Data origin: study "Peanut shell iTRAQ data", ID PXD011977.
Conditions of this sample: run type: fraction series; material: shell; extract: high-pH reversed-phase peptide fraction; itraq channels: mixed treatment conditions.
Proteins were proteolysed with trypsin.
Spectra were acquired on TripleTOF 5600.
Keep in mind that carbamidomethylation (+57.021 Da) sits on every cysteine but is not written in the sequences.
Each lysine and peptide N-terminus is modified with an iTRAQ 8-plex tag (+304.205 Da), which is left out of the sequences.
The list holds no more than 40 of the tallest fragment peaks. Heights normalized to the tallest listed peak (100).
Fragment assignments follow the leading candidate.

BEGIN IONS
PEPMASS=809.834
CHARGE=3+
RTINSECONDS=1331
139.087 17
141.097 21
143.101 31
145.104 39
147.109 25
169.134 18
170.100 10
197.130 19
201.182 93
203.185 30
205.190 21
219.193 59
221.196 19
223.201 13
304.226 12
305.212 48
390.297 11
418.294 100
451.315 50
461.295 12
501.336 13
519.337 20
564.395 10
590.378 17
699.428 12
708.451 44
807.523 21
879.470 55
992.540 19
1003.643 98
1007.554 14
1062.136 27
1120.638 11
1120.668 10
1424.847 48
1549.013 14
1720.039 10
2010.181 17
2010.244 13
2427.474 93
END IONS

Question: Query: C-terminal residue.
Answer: It is lysine (K).

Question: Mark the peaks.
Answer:
- y1, 451.315
- y2, 564.395
- y4, 708.451
- y5, 807.523
- y7, 1003.643
- y9, 1549.013
- y14, 2010.181
- b1, 418.294
- b2, 519.337
- b3, 590.378
- b6, 879.470
- b7, 992.540
- b8, 1424.847
- b11, 1720.039
- b2-H2O, 501.336
- a1, 390.297
- precursor, 2427.474
- tag ion, 305.212

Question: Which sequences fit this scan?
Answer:
#1 ITASSDLKPVVGSIK - secure, 99%

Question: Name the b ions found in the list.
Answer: b1, b2, b3, b6, b7, b8 and b11.

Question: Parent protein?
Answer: Pectinesterase (Ahy_A05g025042, A0A445D7V0), residues 438 to 452.

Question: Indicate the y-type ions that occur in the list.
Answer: y1, y2, y4, y5, y7, y9 and y14.